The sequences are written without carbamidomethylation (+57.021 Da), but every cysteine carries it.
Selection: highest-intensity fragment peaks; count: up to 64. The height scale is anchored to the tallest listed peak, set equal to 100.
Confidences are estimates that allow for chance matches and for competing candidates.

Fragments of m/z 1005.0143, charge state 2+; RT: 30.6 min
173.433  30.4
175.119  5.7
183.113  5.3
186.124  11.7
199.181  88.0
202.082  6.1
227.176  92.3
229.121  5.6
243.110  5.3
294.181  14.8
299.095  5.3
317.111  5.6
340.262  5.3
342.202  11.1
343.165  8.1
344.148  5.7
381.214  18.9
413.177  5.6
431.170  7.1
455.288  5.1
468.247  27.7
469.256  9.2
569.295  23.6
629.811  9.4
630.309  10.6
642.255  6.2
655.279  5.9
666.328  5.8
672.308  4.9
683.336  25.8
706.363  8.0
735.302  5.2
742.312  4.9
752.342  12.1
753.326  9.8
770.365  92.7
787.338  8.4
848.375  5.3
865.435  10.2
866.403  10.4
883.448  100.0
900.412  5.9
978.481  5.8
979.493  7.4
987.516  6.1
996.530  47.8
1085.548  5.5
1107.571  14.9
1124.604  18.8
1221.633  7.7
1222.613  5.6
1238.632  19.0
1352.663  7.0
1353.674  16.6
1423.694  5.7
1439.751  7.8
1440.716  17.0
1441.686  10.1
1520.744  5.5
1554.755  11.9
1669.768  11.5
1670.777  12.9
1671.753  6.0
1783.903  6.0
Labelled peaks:
y2: 294.181
y3: 381.214
y4: 468.247
y5: 569.295
y6: 683.336
y7: 770.365
y8: 883.448
y9: 996.530
y10: 1124.604
y11: 1238.632
y12: 1353.674
y14: 1554.755
y15: 1669.768
b2: 227.176
b3: 340.262
b4: 455.288
b13: 1440.716
y7-NH3: 753.326
y8-H2O: 865.435
y9-NH3: 979.493
y10-NH3: 1107.571
b11-H2O: 1221.633
b11-NH3: 1222.613
b13-NH3: 1423.694
a2: 199.181
int. NS: 202.082
int. LD: 229.121
int. NQ: 243.110
int. DNS: 317.111
int. LLD: 342.202
y15 M+1: 1670.777
Suggested sequence: ILLDNSN[+0.9840]NQILSNTSSFK
How sure: 90%
Modifications: deamidation on N7; Theoretical neutral mass: 2008.0113 Da; Explained intensity: 74%; Backbone bonds with an ion: 14 of 17; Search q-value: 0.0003; Species: Fusobacterium nucleatum; Measured neutral mass: 2008.014 Da

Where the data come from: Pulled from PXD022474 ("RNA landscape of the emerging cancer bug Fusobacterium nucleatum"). Organism of origin: Fusobacterium nucleatum subsp. nucleatum ATCC 23726. Sample conditions: strain: ATCC 23726. The digestion used trypsin. Measured on Orbitrap Fusion (HCD).